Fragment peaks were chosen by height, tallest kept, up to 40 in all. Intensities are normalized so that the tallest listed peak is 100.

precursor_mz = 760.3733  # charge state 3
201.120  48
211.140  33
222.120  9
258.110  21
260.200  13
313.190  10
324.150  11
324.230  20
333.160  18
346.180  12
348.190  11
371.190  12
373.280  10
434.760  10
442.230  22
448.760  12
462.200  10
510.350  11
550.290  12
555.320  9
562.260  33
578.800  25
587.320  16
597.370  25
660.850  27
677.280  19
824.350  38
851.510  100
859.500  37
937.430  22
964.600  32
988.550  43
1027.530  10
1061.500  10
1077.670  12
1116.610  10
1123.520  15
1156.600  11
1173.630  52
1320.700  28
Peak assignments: {"346.18": "y3", "562.26": "y5", "677.28": "y6", "824.35": "y7", "937.43": "y8", "1123.52": "y9", "211.14": "b2", "324.23": "b3", "448.76": "b8^2+", "1156.60": "b10", "578.80": "b10^2+"}
Likeliest peptide: PLLLHQGHMEWLFDSEGNR
ID confidence: secure, 99%
Modified residues: none | Elemental formula: C102H151N29O29S | Theoretical neutral mass: 2278.0953 Da | Precursor error: +1.2 ppm | Explained intensity: 27% | From protein: Alanine--glyoxylate aminotransferase 2, mitochondrial (Agxt2, Q64565) | Precursor neutral mass: 2278.098 Da

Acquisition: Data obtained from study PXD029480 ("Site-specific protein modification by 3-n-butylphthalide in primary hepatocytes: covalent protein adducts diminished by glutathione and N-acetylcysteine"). Sampled organism(s): Rattus norvegicus. Peptides were generated by digestion with trypsin. Instrument for these spectra: Q Exactive HF-X.